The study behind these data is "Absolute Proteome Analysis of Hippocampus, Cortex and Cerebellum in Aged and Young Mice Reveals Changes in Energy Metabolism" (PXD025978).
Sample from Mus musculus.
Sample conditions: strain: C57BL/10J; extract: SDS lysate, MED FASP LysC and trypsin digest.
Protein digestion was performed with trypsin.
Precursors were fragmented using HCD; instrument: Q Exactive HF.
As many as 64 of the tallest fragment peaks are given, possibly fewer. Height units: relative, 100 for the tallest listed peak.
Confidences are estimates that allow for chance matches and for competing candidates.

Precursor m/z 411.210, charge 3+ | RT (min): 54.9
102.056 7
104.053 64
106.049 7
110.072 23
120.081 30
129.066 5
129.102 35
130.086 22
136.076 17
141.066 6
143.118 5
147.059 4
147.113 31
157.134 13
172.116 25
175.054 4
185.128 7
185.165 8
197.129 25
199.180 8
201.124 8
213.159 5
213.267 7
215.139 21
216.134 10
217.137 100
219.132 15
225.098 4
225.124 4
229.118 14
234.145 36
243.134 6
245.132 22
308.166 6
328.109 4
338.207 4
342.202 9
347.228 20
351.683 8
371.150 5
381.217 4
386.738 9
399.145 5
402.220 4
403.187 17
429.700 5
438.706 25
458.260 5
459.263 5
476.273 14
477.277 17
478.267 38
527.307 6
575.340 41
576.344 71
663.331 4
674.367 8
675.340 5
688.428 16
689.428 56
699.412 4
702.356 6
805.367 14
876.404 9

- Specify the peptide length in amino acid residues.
  11 amino acid residues.

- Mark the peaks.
  y1+ +K (147.113) | y2+ +S (234.145) | y3+ +F (381.217) | y4+ +P (478.267) | y5++ +H (308.166) | y6+ +S (702.356) | y6++ (351.683) | y7+ +C (805.367) | y7++ (403.187) | y8+ +A (876.404) | y8++ (438.706) | b2+ +EL (243.134) | y1-H2O+ (129.102) | y1-NH3+ (130.086) | y2-H2O+ (216.134) | y8-H2O++ (429.700) | b2-H2O+ (225.124) | b3-H2O+ (338.207) | a1+ (102.056) | a2+ (215.139) | int CSH (328.109) | int ACSH (399.145) | imm. H (110.072) | imm. F (120.081)

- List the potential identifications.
  ELLACSHPFSK 99%

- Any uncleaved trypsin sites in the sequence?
  None present.

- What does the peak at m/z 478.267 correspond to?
  mz=478.267; ion=y4+; description=the last 4 residues (PFSK), charge 1+